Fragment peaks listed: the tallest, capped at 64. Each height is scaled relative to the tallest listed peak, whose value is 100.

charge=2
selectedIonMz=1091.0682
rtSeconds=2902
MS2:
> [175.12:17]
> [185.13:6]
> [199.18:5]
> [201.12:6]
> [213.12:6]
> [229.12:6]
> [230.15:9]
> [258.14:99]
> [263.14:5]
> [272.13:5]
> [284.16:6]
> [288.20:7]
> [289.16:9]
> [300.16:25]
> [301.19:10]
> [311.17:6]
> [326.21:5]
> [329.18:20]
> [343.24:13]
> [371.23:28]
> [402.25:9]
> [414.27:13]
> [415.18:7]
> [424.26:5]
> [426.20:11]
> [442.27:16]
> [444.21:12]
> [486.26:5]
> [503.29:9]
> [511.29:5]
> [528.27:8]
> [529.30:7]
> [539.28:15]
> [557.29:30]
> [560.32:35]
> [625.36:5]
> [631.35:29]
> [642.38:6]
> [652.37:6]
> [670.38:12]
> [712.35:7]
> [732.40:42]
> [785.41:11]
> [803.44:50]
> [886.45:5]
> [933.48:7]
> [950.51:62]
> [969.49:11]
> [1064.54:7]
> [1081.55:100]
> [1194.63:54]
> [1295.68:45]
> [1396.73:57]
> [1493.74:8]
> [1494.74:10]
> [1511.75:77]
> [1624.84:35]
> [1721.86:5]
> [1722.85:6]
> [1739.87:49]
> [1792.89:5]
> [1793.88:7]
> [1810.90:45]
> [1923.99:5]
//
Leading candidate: SGIIADLDTTIMFATAGTLNR, near certain, 99%
Modifications: none; Error: +3.3 ppm; Explained intensity: 92%; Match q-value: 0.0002; Source protein: Talin-1 (TLN1, Q9Y490); Taxon: Homo sapiens; Specificity: one end was not made by the enzyme; Order taken from the database: S1-I3
Peaks accounted for:
y1 +R 175.12
y2 +N 289.16
y3 +L 402.25
y4 +T 503.29
y5 +G 560.32
y6 +A 631.35
y7 +T 732.40
y8 +A 803.44
y9 +F 950.51
y10 +M 1081.55
y11 +I 1194.63
y12 +T 1295.68
y13 +T 1396.73
y14 +D 1511.75
y15 +L 1624.84
y16 +D 1739.87
y17 +A 1810.90
y18 +I 1923.99
b3 +SGI 258.14
b4 +I 371.23
b5 +A 442.27
b6 +D 557.29
b7 +L 670.38
b8 +D 785.41
b9 +T 886.45
y2-NH3 272.13
y9-NH3 933.48
y14-H2O 1493.74
y16-H2O 1721.86
y16-NH3 1722.85
y17-H2O 1792.89
y17-NH3 1793.88
b5-H2O 424.26
b6-H2O 539.28
b7-H2O 652.37
b10-H2O 969.49
a3 230.15
a4 343.24
a5 414.27
a6 529.30
a7 642.38
internal-IA 185.13
internal-DL-CO 201.12
internal-DL 229.12
internal-IAD 300.16
internal-TLN-H2O 311.17
internal-TLN 329.18
internal-ADLD 415.18
y14-H2O isotope 1494.74

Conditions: The sample originates from Homo sapiens. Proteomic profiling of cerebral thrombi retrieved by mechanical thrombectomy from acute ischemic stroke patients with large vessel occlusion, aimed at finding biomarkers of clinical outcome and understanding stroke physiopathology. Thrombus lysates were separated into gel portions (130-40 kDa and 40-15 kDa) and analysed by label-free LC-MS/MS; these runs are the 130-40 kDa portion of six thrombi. Sample conditions: material: cerebral thrombus; clinical group: acute ischemic stroke with large vessel occlusion; treatment: mechanical thrombectomy; extract: gel portion 130-40 kDa, in-gel tryptic digest. The digest was prepared with trypsin. Acquisition details: instrument Q Exactive, fragmentation HCD.